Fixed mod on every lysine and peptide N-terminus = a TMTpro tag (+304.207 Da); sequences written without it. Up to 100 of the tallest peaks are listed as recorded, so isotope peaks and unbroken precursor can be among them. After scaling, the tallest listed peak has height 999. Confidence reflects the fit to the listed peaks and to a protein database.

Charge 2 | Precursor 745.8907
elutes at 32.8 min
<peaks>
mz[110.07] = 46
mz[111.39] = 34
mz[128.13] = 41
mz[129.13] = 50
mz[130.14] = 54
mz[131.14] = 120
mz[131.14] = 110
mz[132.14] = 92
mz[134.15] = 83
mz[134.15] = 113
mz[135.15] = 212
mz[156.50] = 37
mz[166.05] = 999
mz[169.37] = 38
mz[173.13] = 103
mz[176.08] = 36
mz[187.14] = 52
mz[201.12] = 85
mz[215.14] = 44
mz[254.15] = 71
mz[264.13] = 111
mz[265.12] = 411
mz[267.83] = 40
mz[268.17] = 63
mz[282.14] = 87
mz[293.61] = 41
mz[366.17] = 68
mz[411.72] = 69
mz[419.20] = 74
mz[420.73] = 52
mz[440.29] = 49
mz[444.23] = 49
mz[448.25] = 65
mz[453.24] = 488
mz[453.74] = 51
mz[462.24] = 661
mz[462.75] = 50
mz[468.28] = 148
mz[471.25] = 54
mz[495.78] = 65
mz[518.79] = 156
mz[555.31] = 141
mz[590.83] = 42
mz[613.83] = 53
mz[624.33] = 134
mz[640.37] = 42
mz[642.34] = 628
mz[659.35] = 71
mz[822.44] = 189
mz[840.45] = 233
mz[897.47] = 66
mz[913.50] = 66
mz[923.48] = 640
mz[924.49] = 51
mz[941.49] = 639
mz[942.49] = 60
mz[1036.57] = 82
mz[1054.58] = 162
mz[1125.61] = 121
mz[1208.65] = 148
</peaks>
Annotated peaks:
128.13 → tag reporter
129.13 → tag reporter
130.14 → tag reporter
131.14 → tag reporter
131.14 → tag reporter
132.14 → tag reporter
134.15 → tag reporter
134.15 → tag reporter
135.15 → tag reporter
166.05 → y1
187.14 → internal TI-CO
201.12 → y2-CH4SO
215.14 → internal TI
265.12 → y2
366.17 → y3
419.20 → y4-H2O
440.29 → a1
468.28 → b1
555.31 → b2
624.33 → b3-H2O
642.34 → b3
822.44 → b5-H2O
840.45 → b5
913.50 → a6
923.48 → b6-H2O
924.49 → b6-H2O 13C
941.49 → b6
942.49 → b6 13C
1036.57 → b7-H2O
1054.58 → b7
1125.61 → b8
1208.65 → b9-H2O
Possible sequences:
#1 YSSPTTIATVM[+15.9949] (prob. 99%)
PTMs: oxidation on M11
Calculated monoisotopic mass: 1489.7659 Da
Error: +0.6 ppm
From protein: Peroxisomal bifunctional enzyme (Ehhadh, Q9DBM2)
Protein positions: 445-455
Residues whose order the peaks leave open: P4-T5

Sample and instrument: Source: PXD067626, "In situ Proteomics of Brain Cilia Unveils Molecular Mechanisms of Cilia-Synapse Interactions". Sample origin: Mus musculus. Sample details: extract: streptavidin-enriched biotinylated proteins; fraction: fraction 4. Digestion protease: trypsin. Ion dissociation was performed by HCD.